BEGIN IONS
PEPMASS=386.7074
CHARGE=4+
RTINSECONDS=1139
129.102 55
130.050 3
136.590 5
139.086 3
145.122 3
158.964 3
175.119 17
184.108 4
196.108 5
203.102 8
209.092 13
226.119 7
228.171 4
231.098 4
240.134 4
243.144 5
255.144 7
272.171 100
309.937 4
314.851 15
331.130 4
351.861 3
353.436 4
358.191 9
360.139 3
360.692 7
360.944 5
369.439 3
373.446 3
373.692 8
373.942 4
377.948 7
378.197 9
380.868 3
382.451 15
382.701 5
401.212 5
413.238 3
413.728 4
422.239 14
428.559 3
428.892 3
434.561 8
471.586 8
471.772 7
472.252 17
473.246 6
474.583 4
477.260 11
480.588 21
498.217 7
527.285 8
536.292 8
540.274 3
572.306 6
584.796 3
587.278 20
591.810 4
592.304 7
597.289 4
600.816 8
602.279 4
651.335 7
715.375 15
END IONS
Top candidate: NKTEEVKKDAEPR [0.99]
Modifications: none
Elemental formula: C64H110N20O24
Calculated mass: 1542.8002 Da
Precursor mass error: +0.2 ppm
Explained intensity: 61%
Bond coverage: 12 of 12
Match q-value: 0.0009
Observed mass: 1542.800 Da
Residues the ladder does not order: none
Peak labels: 136.590 [y2^2]; 175.119 [y1]; 203.102 [int(TE-CO)]; 226.119 [b2-NH3]; 228.171 [int(VK)]; 231.098 [int(TE)]; 243.144 [b2]; 255.144 [y2-NH3]; 272.171 [y2]; 314.851 [y8^3]; 358.191 [y6^2]; 360.139 [int(TEE)]; 382.451 [precursor-NH3^4]; 382.701 [precursor-NH3^4+i]; 401.212 [y3]; 413.728 [y7-NH3^2]; 422.239 [y7^2]; 434.561 [y11^3]; 471.772 [y8^2]; 472.252 [y4]; 477.260 [y12^3]; 527.285 [y9-H2O^2]; 536.292 [y9^2]; 572.306 [b10^2]; 587.278 [y5]; 591.810 [y10-H2O^2]; 592.304 [y10-NH3^2]; 600.816 [y10^2]; 602.279 [b5]; 651.335 [y11^2]; 715.375 [y6]

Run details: The sample analysed here came from Arabidopsis thaliana. Proteolytic enzyme: trypsin. Data were collected with HCD fragmentation on Q Exactive.